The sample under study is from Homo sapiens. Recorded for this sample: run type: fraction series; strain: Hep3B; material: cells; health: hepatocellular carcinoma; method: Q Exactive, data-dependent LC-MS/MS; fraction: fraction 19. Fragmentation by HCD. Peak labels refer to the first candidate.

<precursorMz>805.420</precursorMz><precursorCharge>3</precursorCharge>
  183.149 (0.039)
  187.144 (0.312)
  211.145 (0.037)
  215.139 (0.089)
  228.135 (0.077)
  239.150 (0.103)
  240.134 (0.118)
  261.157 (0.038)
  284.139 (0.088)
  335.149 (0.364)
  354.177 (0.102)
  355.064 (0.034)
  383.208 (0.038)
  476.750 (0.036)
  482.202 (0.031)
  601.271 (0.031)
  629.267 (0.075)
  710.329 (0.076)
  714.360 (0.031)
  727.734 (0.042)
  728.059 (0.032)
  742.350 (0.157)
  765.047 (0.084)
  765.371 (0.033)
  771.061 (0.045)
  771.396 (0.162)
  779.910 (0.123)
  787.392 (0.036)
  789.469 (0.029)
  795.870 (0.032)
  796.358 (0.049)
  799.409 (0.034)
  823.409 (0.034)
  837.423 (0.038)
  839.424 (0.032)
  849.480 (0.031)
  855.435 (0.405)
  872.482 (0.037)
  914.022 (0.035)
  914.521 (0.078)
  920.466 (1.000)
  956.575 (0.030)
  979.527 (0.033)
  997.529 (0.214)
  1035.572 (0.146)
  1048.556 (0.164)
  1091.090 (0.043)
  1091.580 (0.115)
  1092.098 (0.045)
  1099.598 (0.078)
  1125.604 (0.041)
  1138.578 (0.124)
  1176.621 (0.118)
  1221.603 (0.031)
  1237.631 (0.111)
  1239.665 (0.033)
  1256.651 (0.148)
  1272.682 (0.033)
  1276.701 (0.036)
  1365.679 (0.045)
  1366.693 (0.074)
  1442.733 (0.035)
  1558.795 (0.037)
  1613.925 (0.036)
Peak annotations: {"335.149": "y2 +C(cam)R", "710.329": "y5 +IFD", "823.409": "y6 +I", "920.466": "y7 +P", "1048.556": "y8 +K", "1176.621": "y9 +Q", "1558.795": "y12 +PWV", "779.910": "y12 2+", "482.202": "b5", "629.267": "b6 +F", "742.350": "b7 +L", "855.435": "b8 +I", "476.750": "b9 2+ +P", "1138.578": "b10 +W", "1237.631": "b11 +V", "1365.679": "b12 +Q", "771.396": "y12-NH3 2+", "837.423": "b8-H2O", "601.271": "a6", "714.360": "a7", "799.409": "precursor-NH3 3+", "183.149": "int IP-CO", "211.145": "int IP", "228.135": "int VQ", "261.157": "int FL", "284.139": "int PW", "383.208": "int PWV", "1366.693": "b12 iso1"}
Top hit: GEGTHFLIPWVQKPIIFDC(cam)R with an M+1 precursor 0.90
PTMs: carbamidomethylation on C19
Elemental formula: C113H169N29O28S
Theoretical neutral mass: 2412.2413 Da
Matched intensity: 59%
Bonds covered: 12 of 19
Precursor neutral mass: 2413.238 Da (M+1 peak)
Stretches of unproven order: G1-H5, I16-D18, C19-R20